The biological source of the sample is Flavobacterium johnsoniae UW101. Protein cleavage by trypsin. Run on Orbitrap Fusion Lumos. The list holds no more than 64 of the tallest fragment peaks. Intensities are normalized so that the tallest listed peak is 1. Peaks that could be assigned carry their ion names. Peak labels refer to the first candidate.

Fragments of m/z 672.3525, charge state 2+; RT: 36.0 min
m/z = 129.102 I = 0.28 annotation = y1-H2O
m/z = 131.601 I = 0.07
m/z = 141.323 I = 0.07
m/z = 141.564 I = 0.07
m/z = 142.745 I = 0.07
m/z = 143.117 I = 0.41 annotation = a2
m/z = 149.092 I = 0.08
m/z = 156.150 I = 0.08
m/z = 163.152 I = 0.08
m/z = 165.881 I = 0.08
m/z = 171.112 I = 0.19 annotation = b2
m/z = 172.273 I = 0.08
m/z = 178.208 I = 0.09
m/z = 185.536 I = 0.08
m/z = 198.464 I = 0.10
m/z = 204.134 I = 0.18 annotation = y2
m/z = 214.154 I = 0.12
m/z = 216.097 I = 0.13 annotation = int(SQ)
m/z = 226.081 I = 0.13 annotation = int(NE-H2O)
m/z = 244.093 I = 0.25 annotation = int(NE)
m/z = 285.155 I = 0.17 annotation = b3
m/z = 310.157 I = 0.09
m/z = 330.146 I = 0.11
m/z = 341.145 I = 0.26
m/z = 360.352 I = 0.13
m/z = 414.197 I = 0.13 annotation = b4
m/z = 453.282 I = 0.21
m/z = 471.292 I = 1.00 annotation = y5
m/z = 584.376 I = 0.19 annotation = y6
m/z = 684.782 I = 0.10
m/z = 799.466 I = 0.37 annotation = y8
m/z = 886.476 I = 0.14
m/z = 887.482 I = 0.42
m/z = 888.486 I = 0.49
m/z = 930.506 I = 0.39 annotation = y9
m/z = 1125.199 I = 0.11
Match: AVNEMSQLPGIGK (confidence 99%)
Mods: none
Mass error: -0.8 ppm
Intensity explained: 55%
Protein's organism: Flavobacterium johnsoniae
Precursor neutral mass: 1342.690 Da
Order taken from the database: A1-V2, S6-Q7, P9-I11, G12-K13